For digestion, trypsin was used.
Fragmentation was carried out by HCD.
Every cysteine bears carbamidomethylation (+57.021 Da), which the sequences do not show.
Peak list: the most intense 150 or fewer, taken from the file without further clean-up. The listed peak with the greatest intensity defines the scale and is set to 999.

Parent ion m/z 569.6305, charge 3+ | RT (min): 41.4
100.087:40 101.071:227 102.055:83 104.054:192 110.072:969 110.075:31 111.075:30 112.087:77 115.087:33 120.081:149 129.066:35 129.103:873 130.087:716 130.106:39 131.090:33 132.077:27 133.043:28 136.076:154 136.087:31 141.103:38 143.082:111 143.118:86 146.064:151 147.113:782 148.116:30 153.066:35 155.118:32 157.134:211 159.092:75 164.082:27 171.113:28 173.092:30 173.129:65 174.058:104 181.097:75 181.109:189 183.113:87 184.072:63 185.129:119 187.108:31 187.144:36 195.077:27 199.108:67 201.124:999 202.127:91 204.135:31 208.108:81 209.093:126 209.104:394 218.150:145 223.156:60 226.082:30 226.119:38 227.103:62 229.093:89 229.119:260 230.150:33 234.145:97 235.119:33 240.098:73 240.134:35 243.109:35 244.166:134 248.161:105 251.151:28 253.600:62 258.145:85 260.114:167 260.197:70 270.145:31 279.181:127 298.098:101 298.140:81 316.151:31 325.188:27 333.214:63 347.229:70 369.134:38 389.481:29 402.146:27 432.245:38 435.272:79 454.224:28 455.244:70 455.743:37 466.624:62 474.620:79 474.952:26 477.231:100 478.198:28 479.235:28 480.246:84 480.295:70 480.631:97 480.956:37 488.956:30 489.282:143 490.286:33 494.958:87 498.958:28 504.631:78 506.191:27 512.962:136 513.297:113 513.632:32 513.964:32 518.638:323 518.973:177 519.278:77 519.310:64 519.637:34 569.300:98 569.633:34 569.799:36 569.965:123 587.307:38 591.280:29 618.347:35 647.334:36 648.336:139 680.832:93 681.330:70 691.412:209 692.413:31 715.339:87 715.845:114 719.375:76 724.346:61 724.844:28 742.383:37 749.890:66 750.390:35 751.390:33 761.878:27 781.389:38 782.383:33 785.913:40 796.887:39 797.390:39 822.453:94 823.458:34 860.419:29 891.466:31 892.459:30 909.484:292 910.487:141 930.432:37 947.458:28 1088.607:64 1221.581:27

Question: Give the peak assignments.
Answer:
y1 +K: 147.11
y2 +L: 260.20
y3 +S: 347.23
y9: 1088.61
y12++ +CHL: 749.89
b2 +HA: 209.10
b3 +C: 369.13
b4 +H: 506.19
b4++: 253.60
b11++: 680.83
b12++ +S: 724.35
y1-H2O: 129.10
y1-NH3: 130.09
y5-NH3: 587.31
b12-H2O++: 715.34
a2: 181.11
a4: 478.20
precursor+++: 569.63
immonium Q: 101.07
immonium E: 102.06
immonium H: 110.07
immonium R-NH3: 112.09
immonium C(cam): 133.04
immonium H M+1: 111.08
y1-H2O M+1: 130.11
y1-NH3 M+1: 131.09
y1 M+1: 148.12
b11++ M+1: 681.33
b12-H2O++ M+1: 715.85
b12++ M+1: 724.84
y12++ M+1: 750.39

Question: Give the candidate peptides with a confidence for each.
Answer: {"HACHLSQRLQESLK": "99%"}
Another precursor seems to contribute: DLSMSTRSLK (2+, m/z 569.30): b2 229.12, b3 316.15, y6 691.41, y7 822.45, y8 909.48